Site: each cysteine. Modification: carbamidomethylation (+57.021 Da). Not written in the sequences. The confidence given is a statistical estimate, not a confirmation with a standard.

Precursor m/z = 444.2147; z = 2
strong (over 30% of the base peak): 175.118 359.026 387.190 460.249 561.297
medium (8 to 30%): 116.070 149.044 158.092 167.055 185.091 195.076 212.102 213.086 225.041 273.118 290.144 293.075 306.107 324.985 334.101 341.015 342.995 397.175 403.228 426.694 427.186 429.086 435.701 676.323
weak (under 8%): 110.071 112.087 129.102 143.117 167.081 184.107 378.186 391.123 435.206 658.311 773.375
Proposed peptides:
* NPDTGLDR (near certain)
Formula: C35H58N12O15; Theoretical neutral mass: 886.4145 Da; Mass error: +0.4 ppm; Matched intensity: 48%; From protein: Bm10921, isoform d (Bm10921, A0A1I9G2B2); Residues: 125-132; Organism: Brugia malayi; Neutral mass: 886.415 Da
Assignments:
* 175.118 = y1
* 290.144 = y2
* 403.228 = y3
* 460.249 = y4
* 561.297 = y5
* 676.323 = y6
* 773.375 = y7
* 387.190 = y7^2+
* 212.102 = b2
* 158.092 = y1-NH3
* 273.118 = y2-NH3
* 658.311 = y6-H2O
* 378.186 = y7-H2O^2+
* 195.076 = b2-NH3
* 184.107 = a2
* 435.206 = precursor-H2O^2+
* 435.701 = precursor-NH3^2+
* 185.091 = int. PD-CO
* 213.086 = int. PD
* 112.087 = imm R-NH3

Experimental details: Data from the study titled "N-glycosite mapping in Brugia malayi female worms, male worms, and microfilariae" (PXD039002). Biological source: Brugia malayi. Sample details: material: whole worms; time: adult female; treatment: PNGase F deglycosylation in 18O water; extract: total tryptic peptides (no enrichment). The protease here was trypsin. MS2 spectra: HCD, acquired on Q Exactive.